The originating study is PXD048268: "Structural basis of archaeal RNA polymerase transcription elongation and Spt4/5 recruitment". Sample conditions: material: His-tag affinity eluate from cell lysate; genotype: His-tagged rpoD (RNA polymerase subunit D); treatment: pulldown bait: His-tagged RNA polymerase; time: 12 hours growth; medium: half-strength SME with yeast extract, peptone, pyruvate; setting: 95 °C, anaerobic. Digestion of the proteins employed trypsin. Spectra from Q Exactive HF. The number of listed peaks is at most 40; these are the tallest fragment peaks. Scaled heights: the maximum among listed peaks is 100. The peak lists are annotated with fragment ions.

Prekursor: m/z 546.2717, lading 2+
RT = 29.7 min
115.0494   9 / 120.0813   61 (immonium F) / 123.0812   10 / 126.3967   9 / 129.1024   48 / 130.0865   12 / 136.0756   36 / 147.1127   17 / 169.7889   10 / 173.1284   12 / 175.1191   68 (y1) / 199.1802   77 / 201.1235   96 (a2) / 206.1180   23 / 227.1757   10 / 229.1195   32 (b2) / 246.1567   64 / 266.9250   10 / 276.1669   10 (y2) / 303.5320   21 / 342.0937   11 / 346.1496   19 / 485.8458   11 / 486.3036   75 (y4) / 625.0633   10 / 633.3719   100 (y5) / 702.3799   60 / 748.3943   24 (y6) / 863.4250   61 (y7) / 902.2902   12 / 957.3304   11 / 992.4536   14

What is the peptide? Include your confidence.
VEDDFPLTR
ID confidence: firm

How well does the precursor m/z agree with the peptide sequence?
The expected m/z is 546.2720, making the error -0.6 ppm.

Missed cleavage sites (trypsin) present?
No, none.

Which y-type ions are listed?
y1, y2, y4, y5, y6 and y7.